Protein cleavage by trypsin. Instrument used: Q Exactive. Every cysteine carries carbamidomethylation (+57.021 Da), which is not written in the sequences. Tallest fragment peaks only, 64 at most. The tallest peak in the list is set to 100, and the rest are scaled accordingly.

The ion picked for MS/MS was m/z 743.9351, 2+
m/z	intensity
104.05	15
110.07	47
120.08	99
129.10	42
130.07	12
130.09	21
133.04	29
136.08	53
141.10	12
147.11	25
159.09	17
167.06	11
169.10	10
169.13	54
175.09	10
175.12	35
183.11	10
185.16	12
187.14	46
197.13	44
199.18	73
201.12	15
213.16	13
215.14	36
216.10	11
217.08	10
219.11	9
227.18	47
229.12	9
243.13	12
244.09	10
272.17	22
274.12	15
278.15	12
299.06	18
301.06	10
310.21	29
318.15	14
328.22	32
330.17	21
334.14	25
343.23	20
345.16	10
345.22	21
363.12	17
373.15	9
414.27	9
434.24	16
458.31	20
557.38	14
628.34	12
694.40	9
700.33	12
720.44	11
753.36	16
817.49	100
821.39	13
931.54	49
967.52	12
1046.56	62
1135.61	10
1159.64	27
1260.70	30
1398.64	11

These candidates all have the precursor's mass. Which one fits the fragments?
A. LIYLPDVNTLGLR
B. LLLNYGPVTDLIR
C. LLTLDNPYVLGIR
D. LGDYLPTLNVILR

Answer: C

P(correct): 99%
What each peak is: {"175.12": "y1", "345.22": "y3", "458.31": "y4", "557.38": "y5", "720.44": "y6", "817.49": "y7", "931.54": "y8", "1046.56": "y9", "1159.64": "y10", "1260.70": "y11", "227.18": "b2", "328.22": "b3", "310.21": "b3-18", "199.18": "a2", "330.17": "internal TLD", "136.08": "imm Y"}